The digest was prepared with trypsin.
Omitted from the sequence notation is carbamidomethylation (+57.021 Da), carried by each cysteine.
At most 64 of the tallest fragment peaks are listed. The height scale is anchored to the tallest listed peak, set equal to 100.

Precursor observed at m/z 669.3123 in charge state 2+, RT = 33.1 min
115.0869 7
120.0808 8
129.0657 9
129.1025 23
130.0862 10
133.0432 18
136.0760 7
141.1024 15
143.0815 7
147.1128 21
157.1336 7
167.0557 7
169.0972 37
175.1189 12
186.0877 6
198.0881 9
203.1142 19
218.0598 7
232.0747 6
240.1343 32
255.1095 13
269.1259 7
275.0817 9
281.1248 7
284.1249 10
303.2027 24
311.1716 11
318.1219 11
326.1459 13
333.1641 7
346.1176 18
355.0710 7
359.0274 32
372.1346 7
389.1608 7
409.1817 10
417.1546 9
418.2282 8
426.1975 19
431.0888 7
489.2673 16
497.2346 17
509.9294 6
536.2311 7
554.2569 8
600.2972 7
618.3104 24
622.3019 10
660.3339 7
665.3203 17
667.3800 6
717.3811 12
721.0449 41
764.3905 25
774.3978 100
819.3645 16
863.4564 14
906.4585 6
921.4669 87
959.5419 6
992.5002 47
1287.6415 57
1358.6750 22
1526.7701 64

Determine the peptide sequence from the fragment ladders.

Precursor (2+) at m/z 669.3123: neutral mass 1336.610 Da.

y ladder, read from the C-terminal end, beginning with water plus a proton (19.018):
y1 147.1128: +128.0950 = K
y ion 303.2027: +156.0899 = a mass that would fit R, or G + V
y ion 418.2282: +115.0255 = D
y ion 489.2673: +71.0391 = A
y ion 618.3104: +129.0431 = E
y ion 717.3811: +99.0707 = V
y ion 774.3978: +57.0167 = G
y ion 921.4669: +147.0691 = F
y ion 992.5002: +71.0333 = A
Subtract the last y ion from the whole peptide (MH+): 345.12 = a stretch of undetermined residues

The b ladder begins at 1.007 (a proton) and is read from the N-terminus:
b ion 129.0657: +128.0584 = a mass that would fit Q, or A + G
b ion 186.0877: +57.0220 = G
b ion 346.1176: +160.0299 = C(+57.02)
b ion 417.1546: +71.0370 = A

That gives [128.0584]GCAFGVEAD[156.0899]K; these steps do not settle the rest.

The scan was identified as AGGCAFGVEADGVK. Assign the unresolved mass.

128.0584: AG, 128.059 by calculation
156.0899: GV, 156.090 by calculation
Its calculated mass is 1336.608 Da, and the precursor gives 1336.610.

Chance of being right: 99%
Peak labels: 120.0808 is immonium F | 129.0657 is b2 | 129.1025 is y1-H2O | 130.0862 is y1-NH3 | 133.0432 is immonium C(cam) | 147.1128 is y1 | 186.0877 is b3 | 275.0817 is internal GGC | 303.2027 is y3 | 318.1219 is a4 | 346.1176 is b4 | 389.1608 is a5 | 417.1546 is b5 | 418.2282 is y4 | 489.2673 is y5 | 600.2972 is y6-H2O | 618.3104 is y6 | 717.3811 is y7 | 774.3978 is y8 | 921.4669 is y9 | 992.5002 is y10